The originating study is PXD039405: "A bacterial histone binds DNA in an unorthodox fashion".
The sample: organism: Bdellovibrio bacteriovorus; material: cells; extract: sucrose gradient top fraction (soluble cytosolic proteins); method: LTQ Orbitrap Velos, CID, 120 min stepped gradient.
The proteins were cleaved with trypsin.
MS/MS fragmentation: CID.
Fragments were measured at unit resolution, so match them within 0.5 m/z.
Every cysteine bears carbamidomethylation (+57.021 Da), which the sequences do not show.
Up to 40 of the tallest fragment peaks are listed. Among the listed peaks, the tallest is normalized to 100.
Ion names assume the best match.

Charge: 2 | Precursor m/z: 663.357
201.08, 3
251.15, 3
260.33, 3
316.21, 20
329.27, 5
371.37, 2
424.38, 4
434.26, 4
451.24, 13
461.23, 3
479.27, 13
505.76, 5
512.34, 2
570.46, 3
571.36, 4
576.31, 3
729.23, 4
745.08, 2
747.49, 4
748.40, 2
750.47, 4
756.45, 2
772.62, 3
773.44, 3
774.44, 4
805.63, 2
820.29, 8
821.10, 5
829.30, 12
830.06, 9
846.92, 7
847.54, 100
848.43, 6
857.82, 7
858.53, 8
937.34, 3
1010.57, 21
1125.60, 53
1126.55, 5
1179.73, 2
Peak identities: {"201.08": "b2", "260.33": "y2", "316.21": "b3", "371.37": "y3-H2O", "424.38": "y7 2+", "451.24": "a4", "461.23": "b4-H2O", "479.27": "b4", "505.76": "y8 2+", "576.31": "b5", "750.47": "y6", "756.45": "b7-H2O", "774.44": "b7", "847.54": "y7", "848.43": "y7 iso1", "1010.57": "y8", "1125.60": "y9", "1126.55": "y9 iso1", "1179.73": "b10"}
Peptide call: SLDYPVVYELK (prob. 0.99)
PTMs: none
Chemical formula: C63H96N12O19
Source protein: Phenylalanine--tRNA ligase beta subunit (pheT, Q6MMJ1)
Location: 621-631
Residues the ladder does not order: S1-L2, Y8-E9